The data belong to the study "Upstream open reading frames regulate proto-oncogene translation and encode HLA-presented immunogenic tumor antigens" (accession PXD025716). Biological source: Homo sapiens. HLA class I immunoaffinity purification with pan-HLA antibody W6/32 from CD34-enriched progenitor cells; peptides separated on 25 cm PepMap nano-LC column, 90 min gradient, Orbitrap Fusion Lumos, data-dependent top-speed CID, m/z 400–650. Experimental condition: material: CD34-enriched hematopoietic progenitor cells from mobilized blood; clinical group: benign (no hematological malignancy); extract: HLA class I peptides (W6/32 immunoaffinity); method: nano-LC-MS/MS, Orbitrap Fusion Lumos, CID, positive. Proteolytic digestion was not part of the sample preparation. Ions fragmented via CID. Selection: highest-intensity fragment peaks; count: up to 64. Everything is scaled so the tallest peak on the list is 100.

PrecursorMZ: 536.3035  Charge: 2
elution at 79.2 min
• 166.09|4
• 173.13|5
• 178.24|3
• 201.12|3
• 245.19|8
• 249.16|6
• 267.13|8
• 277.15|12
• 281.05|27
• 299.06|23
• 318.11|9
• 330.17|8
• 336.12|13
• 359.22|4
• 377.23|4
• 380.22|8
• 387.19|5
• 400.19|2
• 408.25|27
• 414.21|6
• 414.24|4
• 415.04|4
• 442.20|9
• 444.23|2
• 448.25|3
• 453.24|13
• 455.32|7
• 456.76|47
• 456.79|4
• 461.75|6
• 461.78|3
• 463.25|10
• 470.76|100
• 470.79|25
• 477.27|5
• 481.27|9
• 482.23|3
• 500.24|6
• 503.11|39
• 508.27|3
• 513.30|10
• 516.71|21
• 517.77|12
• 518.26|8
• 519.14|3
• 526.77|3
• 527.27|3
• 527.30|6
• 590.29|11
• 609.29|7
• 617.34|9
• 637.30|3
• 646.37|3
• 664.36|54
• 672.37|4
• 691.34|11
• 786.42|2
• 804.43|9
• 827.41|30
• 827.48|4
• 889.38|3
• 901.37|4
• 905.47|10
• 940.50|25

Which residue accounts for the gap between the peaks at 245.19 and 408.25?
For a gap of 163.06, the match is tyrosine (Y), with residue mass 163.06.

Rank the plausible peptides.
GRFFGVYLL
ID confidence: confident
Could also be: -

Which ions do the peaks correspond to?
y2 245.19
y3 408.25
b4 508.27
b6 664.36
b7 827.41
b7++ 414.21
b8 940.50
b8++ 470.76
b8-H2O++ 461.75

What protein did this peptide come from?
Structure-specific endonuclease subunit SLX1 (SLX1A, Q9BQ83), residues 11 to 19.

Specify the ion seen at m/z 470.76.
What appears at m/z 470.76 is b8++, namely the first 8 residues (GRFFGVYL), charge 2+.

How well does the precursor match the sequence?
The calculated m/z equals 536.3029; accordingly, the error equals +1.1 ppm.

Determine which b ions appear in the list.
b4, b6, b7 and b8.